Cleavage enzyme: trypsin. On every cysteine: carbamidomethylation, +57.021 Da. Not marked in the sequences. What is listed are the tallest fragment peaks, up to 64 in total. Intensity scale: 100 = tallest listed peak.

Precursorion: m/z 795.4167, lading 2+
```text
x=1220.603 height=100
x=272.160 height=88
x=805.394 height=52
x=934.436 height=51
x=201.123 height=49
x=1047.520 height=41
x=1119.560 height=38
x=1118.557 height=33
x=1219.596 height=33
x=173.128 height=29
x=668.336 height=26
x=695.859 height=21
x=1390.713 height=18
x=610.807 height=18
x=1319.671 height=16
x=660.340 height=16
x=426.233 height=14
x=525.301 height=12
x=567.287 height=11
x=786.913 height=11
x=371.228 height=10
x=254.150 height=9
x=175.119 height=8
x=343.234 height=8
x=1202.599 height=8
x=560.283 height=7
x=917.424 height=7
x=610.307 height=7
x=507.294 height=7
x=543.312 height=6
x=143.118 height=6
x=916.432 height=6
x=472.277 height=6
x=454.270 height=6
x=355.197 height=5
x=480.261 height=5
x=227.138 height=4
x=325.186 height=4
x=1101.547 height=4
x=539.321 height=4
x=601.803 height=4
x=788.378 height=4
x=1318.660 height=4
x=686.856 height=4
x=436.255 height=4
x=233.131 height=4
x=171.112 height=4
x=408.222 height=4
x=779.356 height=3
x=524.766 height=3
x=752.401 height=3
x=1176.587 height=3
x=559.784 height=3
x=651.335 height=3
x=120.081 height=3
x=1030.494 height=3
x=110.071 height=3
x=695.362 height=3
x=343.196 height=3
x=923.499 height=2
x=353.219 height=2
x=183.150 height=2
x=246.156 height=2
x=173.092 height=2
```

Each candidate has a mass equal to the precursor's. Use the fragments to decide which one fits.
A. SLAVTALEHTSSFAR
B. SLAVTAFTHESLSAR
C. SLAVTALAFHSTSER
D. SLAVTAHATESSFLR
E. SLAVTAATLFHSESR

A - SLAVTALEHTSSFAR. The counts of b and y ions that match are 17 for A, 14 for B, 14 for C, 13 for D and 13 for E.

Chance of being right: 99%
Fragment matches:
110.07  imm H
120.08  imm F
143.12  int. AV-CO
171.11  int. AV
173.09  int. TA
173.13  a2
175.12  y1
201.12  b2
246.16  y2
254.15  b3-H2O
272.16  b3
343.20  int. AVTA
343.23  a4
353.22  b4-H2O
371.23  b4
454.27  b5-H2O
472.28  b5
525.30  b6-H2O
543.31  b6
559.78  y10++
567.29  y5
610.31  y11++
668.34  y6
695.36  y13++
805.39  y7
916.43  y8-H2O
934.44  y8
1030.49  y9-NH3
1047.52  y9
1118.56  y10
1119.56  y10 isotope
1219.60  y11